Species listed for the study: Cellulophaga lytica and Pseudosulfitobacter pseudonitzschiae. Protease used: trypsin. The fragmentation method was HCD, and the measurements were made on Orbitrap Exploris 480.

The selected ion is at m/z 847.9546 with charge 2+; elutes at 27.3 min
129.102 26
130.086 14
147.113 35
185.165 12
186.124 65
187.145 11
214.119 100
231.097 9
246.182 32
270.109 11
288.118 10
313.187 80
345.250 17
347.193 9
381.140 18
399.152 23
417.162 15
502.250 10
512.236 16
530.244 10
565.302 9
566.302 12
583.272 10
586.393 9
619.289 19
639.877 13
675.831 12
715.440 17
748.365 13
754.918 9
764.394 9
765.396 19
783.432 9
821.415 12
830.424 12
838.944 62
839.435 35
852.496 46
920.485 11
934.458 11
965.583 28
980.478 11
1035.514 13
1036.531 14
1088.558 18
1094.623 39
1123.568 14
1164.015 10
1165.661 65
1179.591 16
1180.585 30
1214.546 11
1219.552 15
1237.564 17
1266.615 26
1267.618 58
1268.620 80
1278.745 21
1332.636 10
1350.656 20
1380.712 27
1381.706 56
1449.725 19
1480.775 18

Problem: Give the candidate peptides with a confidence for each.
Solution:
  EGTELAELHEQIVVK - 0.99

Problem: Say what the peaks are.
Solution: 129.102 = y1-H2O+ | 130.086 = y1-NH3+ | 147.113 = y1+ | 231.097 = internal TE | 246.182 = y2+ | 270.109 = b3-H2O+ | 288.118 = b3+ | 345.250 = y3+ | 399.152 = b4-H2O+ | 417.162 = b4+ | 502.250 = a5+ | 512.236 = b5-H2O+ | 530.244 = b5+ | 583.272 = b6-H2O+ | 586.393 = y5+ | 619.289 = b11++ | 639.877 = y11++ | 675.831 = b12++ | 715.440 = y6+ | 754.918 = y13++ | 783.432 = y14++ | 838.944 = parent-H2O++ | 839.435 = parent-NH3++ | 852.496 = y7+ | 965.583 = y8+ | 980.478 = b9+ | 1094.623 = y9+ | 1165.661 = y10+ | 1219.552 = b11-H2O+ | 1237.564 = b11+ | 1278.745 = y11+ | 1332.636 = b12-H2O+ | 1350.656 = b12+ | 1449.725 = b13+